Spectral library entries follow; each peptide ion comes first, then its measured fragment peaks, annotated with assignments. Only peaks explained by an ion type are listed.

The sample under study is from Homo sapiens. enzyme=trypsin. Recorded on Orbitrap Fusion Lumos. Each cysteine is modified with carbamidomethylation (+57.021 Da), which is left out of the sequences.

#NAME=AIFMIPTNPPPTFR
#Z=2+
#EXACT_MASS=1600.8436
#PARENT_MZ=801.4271
157.133 [5] [a2]
175.119 [4] [y1]
183.148 [4] [int(IP-CO)]
185.127 [9] [b2]
211.143 [4] [int(IP)]
251.120 [4] [int(FM-CO)]
261.158 [2] [int(IF)]
279.114 [6] [int(FM)]
295.141 [2] [int(PTN-H2O)]
313.151 [3] [int(PTN)]
332.196 [36] [b3]
392.200 [5] [int(IFM)]
435.242 [6] [a4]
463.236 [12] [b4]
617.342 [4] [y5]
697.363 [4] [y6-NH3]
714.392 [29] [y6]
828.440 [3] [y7]
929.478 [4] [y8]
1008.532 [3] [y9-H2O]
1009.515 [6] [y9-NH3]
1026.535 [100] [y9]
1139.620 [7] [y10]
1270.665 [3] [y11]
END
Estimated confidence: 99%